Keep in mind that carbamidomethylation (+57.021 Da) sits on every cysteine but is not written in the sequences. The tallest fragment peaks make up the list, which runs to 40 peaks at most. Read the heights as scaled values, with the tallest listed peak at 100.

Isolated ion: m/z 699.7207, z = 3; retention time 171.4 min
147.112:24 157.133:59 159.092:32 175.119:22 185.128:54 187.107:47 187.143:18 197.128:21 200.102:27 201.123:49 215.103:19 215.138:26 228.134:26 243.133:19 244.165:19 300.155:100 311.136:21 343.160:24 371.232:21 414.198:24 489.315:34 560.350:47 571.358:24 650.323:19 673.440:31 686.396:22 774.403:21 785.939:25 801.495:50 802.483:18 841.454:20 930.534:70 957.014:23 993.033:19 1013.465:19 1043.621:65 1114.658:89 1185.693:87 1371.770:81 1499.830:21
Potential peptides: {"IADVQAQWAALEQLASVRK": "99%"}
Mods: none
Chemical formula: C93H153N27O28
Calculated monoisotopic mass: 2096.1378 Da
Error: +1.2 ppm
Share of listed intensity explained: 80%
Bonds covered: 14 of 18
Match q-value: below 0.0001
Source protein: Spectrin beta chain (sptbn1, A0AB13A3L2)
Protein positions: 640-658
Stretches of unproven order: I1-A2, V4-Q5, S16-R18
Assigned peaks: 147.112 -> y1, 157.133 -> a2, 159.092 -> imm W, 185.128 -> b2, 187.107 -> internal SV, 200.102 -> internal QA, 215.103 -> internal DV, 215.138 -> internal LE-CO, 228.134 -> internal VQ, 243.133 -> internal LE, 300.155 -> b3, 343.160 -> internal DVQ, 414.198 -> internal ADVQ, 489.315 -> y4, 560.350 -> y5, 673.440 -> y6, 686.396 -> y12^2+, 785.939 -> y14^2+, 801.495 -> y7, 841.454 -> y15-NH3^2+, 930.534 -> y8, 957.014 -> y17^2+, 1043.621 -> y9, 1114.658 -> y10, 1185.693 -> y11, 1371.770 -> y12, 1499.830 -> y13

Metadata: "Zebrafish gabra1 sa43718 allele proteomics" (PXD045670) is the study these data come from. This sample is of Danio rerio origin. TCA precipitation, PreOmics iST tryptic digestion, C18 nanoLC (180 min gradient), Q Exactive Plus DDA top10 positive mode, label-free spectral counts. Recorded for this sample: material: whole brain homogenate. Peptides were generated by digestion with trypsin.